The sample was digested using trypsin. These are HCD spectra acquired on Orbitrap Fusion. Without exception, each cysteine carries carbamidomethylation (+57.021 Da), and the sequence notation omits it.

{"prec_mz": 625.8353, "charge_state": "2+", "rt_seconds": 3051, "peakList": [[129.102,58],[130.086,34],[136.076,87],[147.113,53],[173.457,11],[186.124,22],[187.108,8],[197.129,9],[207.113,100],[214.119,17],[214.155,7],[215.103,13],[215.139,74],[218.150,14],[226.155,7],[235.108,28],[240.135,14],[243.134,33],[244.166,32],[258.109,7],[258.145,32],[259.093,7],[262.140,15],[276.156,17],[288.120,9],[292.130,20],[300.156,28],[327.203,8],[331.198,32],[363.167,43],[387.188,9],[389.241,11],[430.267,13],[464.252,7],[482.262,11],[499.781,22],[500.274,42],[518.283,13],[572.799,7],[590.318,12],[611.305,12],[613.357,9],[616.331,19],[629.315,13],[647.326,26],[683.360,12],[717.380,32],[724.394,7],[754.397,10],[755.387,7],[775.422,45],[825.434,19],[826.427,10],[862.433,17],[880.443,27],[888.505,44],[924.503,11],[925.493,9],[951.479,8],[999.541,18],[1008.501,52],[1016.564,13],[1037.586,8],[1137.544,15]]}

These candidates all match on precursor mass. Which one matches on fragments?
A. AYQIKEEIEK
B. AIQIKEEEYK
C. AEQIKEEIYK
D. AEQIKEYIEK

Which one? A, AYQIKEEIEK. Tally of matched b and y ions: 12 for A, 2 for B, 2 for C and 5 for D.

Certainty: 0.99
Assignments:
129.102	y1-H2O+
130.086	y1-NH3+
136.076	imm Y
147.113	y1+
207.113	a2+
235.108	b2+
258.145	y2-H2O+
259.093	int. EE
276.156	y2+
292.130	int. YQ
363.167	b3+
387.188	int. KEE
389.241	y3+
499.781	y8-H2O++
500.274	y4-H2O+
518.283	y4+
590.318	y9++
629.315	y5-H2O+
647.326	y5+
775.422	y6+
862.433	b7+
888.505	y7+
999.541	y8-NH3+
1016.564	y8+
Further peaks fit a co-eluting peptide: IEGAYTGEVSPK, charge 2, m/z 625.82; its peaks: b2+ 243.134, y2+ 244.166, b3+ 300.156, y3+ 331.198, y4+ 430.267, y6+ 616.331, y7+ 717.380, y8+ 880.443, y9+ 951.479, y10+ 1008.501, y11+ 1137.544